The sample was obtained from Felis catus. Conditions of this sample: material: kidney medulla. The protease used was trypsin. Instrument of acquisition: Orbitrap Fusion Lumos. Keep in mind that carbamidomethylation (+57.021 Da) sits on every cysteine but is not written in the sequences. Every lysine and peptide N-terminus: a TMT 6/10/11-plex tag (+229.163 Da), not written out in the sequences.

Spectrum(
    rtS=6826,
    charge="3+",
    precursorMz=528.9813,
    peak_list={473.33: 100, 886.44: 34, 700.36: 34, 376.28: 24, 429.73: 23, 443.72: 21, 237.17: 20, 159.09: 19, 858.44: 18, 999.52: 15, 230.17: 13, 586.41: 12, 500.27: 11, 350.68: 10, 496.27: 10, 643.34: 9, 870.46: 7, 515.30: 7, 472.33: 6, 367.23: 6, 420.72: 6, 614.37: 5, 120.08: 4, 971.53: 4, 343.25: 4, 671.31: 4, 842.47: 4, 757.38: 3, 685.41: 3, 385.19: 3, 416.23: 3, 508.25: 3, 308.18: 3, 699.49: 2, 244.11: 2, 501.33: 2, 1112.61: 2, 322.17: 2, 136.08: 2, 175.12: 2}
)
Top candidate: HEFGWLLPK
Match confidence: confident
Other candidates: nothing close
Modifications: only the fixed ones
Theoretical neutral mass: 1583.9230 Da
Matched intensity: 81%
Bonds covered: 8 of 8
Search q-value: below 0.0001
Precursor neutral mass: 1583.922 Da
Ion assignments:
Imm-F	120.08
Imm-W	159.09
whole tag	230.17
y2++	237.17
int. GW	244.11
b3++	322.17
b4++	350.68
b1	367.23
y1	376.28
b5++	443.72
y2	473.33
b2	496.27
b6++	500.27
y3	586.41
b3	643.34
y4	699.49
b4	700.36
a5	858.44
b5	886.44
a6	971.53
b6	999.52
b7	1112.61